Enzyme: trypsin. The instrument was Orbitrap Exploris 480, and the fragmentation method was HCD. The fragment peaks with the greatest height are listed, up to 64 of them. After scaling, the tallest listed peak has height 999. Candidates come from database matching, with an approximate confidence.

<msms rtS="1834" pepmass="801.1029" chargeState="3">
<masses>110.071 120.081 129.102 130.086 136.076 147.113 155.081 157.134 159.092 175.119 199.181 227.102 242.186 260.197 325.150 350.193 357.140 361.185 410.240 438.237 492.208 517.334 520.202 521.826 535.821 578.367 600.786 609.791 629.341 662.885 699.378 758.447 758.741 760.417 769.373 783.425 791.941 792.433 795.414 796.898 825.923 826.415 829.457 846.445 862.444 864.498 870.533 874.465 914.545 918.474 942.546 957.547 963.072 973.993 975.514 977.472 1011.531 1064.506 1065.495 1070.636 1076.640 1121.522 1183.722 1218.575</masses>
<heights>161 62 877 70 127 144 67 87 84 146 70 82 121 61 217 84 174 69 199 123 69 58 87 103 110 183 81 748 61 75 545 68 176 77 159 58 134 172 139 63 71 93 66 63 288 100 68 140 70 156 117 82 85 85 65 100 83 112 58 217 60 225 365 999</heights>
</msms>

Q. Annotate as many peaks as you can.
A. 175.119 y1 +R, 361.185 y3 +AD, 699.378 y6 +PQI, 350.193 y6++, 862.444 y7 +Y, 977.472 y8 +D, 1064.506 y9 +S, 1121.522 y10 +G, 1218.575 y11 +P, 609.791 y11++, 242.186 b2 +IK, 629.341 b5 +SWN, 957.547 b8 +KLS, 1070.636 b9 +L, 535.821 b9++, 1183.722 b10 +I, 600.786 y11-H2O++, 155.081 int. PG, 357.140 int. PGSD, 410.240 int. PQIA, 520.202 int. PGSDY, 136.076 imm. Y, 159.092 imm. W

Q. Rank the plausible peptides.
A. IKSWNKLSLIPGSDYPQIADR
Estimated probability: 99%
Close rivals: -

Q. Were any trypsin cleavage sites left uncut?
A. 2, namely after K2 and K6.

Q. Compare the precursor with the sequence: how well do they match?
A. The calculated value is m/z 801.1007, and the resulting error is +2.8 ppm.